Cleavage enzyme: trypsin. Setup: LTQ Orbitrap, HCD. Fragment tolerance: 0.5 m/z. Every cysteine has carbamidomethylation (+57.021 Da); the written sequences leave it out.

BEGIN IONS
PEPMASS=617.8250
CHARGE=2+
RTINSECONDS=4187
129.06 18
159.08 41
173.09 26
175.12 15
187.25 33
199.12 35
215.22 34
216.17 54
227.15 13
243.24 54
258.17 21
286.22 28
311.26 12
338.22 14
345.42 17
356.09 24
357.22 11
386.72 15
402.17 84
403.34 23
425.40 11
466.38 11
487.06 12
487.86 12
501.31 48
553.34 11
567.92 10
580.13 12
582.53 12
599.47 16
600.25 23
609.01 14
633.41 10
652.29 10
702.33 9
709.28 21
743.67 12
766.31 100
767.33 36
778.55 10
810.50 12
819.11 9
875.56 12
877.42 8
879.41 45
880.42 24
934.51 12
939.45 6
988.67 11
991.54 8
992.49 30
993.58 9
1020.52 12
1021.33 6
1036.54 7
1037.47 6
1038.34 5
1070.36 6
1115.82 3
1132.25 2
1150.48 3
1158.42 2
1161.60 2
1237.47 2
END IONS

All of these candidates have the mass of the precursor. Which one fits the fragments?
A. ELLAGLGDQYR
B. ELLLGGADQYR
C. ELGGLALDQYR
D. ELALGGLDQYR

Answer: B (ELLLGGADQYR).

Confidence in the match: very high, 99%
Marked peaks:
y1+ 175.12
y5+ 652.29
y6+ 709.28
y7+ 766.31
y8+ 879.41
y9+ 992.49
y10++ 553.34
b2+ 243.24
b3+ 356.09
a2+ 215.22
b3-H2O+ or y2+ 338.22
precursor-H2O++ 609.01
y7+ M+1 767.33
y9+ M+1 993.58